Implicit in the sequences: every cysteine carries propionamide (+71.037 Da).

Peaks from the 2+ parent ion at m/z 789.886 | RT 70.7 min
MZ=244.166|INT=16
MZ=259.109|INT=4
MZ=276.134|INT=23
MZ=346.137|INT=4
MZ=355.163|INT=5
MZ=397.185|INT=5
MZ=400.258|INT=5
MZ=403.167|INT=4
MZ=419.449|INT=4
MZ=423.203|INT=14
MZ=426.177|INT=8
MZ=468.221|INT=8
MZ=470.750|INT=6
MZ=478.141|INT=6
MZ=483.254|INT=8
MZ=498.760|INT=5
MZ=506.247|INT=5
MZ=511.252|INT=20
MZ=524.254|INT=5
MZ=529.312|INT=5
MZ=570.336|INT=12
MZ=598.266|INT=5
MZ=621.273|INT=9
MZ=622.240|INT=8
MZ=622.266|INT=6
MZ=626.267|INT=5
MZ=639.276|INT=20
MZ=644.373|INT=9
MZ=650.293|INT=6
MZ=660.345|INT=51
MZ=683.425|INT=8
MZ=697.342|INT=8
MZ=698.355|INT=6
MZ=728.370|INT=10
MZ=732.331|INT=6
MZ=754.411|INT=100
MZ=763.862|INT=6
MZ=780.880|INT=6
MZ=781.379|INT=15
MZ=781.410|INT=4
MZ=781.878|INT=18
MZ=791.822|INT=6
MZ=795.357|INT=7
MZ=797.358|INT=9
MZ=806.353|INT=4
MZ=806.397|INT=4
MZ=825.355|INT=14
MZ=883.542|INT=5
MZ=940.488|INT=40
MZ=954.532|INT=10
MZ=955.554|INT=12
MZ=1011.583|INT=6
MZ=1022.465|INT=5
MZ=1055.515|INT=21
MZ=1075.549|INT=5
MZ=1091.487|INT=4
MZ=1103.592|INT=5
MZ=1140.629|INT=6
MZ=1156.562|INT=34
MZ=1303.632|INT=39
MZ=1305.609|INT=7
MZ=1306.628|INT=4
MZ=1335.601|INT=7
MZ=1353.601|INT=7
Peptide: FQFTDWPEQGVPK
Probability correct: 0.99
Alternative assignments: none close
Calculated monoisotopic mass: 1577.7514 Da; Cleavages seen: 7 of 12; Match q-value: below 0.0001
Explained peaks: 754.411 y7, 940.488 y8, 1303.632 y11, 1156.562 y10, 276.134 b2, 1055.515 y9, 639.276 b5, 511.252 int(PEQGV), 781.878 prec-NH3++ 13C, 244.166 y2, 781.379 prec-NH3++, 423.203 b3, 825.355 b6, 797.358 a6, 621.273 b5-H2O, 1335.601 b11, 780.880 prec-H2O++, 470.750 y8++, 400.258 y4, 524.254 b4, 355.163 int(PEQ), 259.109 b2-NH3

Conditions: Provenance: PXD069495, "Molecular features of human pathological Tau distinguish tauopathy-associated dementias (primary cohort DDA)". Biological source: Homo sapiens. The sample: material: cerebral cortex; clinical group: chronic traumatic encephalopathy; extract: sarkosyl-insoluble fraction. The sample was digested using trypsin. Instrument of acquisition: timsTOF Pro.